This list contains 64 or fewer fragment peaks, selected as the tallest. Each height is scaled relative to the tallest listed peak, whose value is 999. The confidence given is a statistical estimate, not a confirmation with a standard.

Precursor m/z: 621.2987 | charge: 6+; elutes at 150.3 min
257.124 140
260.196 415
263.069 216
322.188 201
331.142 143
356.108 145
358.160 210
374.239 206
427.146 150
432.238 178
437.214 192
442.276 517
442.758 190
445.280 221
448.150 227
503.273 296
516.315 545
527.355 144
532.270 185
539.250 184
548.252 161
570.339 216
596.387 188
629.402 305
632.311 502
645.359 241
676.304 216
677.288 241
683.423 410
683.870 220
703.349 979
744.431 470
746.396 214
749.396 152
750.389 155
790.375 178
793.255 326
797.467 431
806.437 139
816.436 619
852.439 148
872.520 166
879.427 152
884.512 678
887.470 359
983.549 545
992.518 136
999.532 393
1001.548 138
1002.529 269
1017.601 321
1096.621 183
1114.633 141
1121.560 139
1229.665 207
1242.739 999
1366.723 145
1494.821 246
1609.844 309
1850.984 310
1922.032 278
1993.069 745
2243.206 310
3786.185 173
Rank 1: NADM(+15.99)SEEMQEDAIHIAAGAIDKHDLEKDIAANIK
ID confidence: near certain
Elemental formula: C155H252N44O58S2 | Monoisotopic mass: 3721.7564 Da | Mass error: -2.1 ppm | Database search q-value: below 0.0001 | From protein: Dynein light chain (DLC, Q94758) | Protein positions: 10-43 | Protein's organism: Schistosoma mansoni | Neutral mass: 3721.749 Da | Order not shown by the fragments: N1-M4, S5-E7, M8-I13, H14-I15, G18-I20, I33-K34
Labelled peaks: int AAN (257.124); y2 (260.196); int AIH (322.188); int DLE (358.160); y3 (374.239); int DAIH (437.214); y4 (445.280); b4 (448.150); y5 (516.315); y6 (629.402); y12(2+) (683.870); y7 (744.431); b7 (793.255); y8 (872.520); y9-H2O (983.549); y9 (1001.548); y10-H2O (1096.621); y10 (1114.633); y11 (1229.665); y12 (1366.723); y13 (1494.821); y14 (1609.844); y17 (1850.984); y18 (1922.032); y19 (1993.069); y21 (2243.206)

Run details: The sample was sourced from Schistosoma mansoni. The sample: material: male posterior third (back end); time: adult, 45 days after mouse infection; sex: male. The enzyme used for digestion was trypsin.